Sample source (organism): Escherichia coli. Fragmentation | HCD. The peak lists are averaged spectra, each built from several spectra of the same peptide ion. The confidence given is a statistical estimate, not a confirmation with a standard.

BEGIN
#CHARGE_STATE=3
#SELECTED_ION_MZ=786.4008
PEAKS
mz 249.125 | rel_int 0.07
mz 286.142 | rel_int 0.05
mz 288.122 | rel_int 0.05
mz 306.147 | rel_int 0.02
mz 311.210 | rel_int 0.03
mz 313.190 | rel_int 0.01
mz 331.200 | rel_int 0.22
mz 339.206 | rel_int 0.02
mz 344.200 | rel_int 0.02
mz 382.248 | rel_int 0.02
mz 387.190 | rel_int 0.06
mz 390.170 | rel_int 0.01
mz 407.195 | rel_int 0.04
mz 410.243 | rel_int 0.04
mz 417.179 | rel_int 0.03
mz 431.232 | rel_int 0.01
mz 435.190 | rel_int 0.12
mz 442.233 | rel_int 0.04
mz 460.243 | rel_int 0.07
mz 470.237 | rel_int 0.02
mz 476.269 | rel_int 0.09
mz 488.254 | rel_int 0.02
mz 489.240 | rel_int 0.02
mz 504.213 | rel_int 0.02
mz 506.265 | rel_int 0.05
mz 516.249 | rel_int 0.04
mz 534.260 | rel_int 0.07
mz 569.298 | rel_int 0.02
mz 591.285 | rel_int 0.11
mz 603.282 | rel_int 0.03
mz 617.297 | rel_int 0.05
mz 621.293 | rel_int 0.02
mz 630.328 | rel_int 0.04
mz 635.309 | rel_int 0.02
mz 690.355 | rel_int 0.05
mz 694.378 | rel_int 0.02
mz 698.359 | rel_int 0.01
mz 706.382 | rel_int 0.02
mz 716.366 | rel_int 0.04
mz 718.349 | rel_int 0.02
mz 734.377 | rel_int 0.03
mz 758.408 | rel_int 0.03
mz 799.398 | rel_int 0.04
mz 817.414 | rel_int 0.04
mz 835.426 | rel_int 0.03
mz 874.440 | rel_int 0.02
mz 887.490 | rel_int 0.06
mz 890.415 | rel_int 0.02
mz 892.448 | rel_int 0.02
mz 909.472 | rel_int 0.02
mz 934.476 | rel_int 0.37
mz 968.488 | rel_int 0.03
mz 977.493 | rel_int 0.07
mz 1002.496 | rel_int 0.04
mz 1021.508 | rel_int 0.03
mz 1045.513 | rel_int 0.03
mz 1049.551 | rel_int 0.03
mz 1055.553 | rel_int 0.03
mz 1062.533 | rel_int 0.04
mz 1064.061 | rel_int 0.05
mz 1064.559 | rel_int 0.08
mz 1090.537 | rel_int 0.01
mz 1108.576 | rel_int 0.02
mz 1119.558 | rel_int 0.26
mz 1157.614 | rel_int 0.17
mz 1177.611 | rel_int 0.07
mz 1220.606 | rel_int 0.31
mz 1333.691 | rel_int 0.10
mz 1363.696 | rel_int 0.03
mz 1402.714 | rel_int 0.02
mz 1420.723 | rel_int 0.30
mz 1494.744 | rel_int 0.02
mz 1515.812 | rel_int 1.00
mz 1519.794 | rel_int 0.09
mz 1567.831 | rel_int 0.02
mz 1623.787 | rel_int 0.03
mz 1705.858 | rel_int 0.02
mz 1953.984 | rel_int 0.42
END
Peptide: M[Oxidation]KKFTGEVSLTGQPFVMEPSK [0.99]
Bond coverage: 13 of 20
Order taken from the database: M1-K3, F4-T5, G6-E7, P14-F15, P19-K21
Peak assignments: FT internal = 249.125, GEV internal = 286.142, TGE internal = 288.122, FTG internal = 306.147, y3-H2O = 313.190, y3 = 331.200, PFV internal = 344.200, TGEV internal = 387.190, FTGE internal = 435.190, y4-H2O = 442.233, y4 = 460.243, y5 = 591.285, y6 = 690.355, y8 = 934.476, y18-H2O^2 = 968.488, y18^2 = 977.493, y9-NH3 = 1045.513, y9 = 1062.533, y10 = 1119.558, y11 = 1220.606, y12 = 1333.691, y13-H2O = 1402.714, y13 = 1420.723, y14 = 1519.794, y16 = 1705.858, y18 = 1953.984